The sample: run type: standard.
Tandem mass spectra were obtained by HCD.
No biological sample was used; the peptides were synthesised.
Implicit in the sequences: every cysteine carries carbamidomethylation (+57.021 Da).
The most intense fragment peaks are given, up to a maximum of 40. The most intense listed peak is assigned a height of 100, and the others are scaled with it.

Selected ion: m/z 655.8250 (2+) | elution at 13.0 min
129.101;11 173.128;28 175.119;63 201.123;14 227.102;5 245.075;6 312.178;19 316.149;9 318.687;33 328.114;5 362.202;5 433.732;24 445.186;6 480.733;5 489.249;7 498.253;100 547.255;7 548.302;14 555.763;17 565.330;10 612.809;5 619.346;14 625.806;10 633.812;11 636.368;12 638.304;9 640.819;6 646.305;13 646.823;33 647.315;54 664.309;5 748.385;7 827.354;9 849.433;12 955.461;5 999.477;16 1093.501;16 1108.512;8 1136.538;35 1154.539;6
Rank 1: SLDETEAPRHR [99%]
Modifications: none
Mass error: -1.5 ppm
Bonds covered: 7 of 10
Measured neutral mass: 1309.635 Da
Order taken from the database: S1-L2, T5-E6, P8-R9
Fragment matches:
ion	m/z
a_2	173.128
y_1	175.119
b_2	201.123
int. DE	245.075
y_2	312.178
b_3	316.149
y_5 2+	318.687
y_7 2+	433.732
b_4	445.186
y_8-H2O 2+	489.249
y_8 2+	498.253
y_9-NH3 2+	547.255
y_4-NH3	548.302
y_9 2+	555.763
y_4	565.330
y_5-NH3	619.346
y_5	636.368
p-H2O 2+	646.823
p-NH3 2+	647.315
y_6-NH3	748.385
y_7-NH3	849.433
b_9	999.477
y_9-NH3	1093.501
b_10	1136.538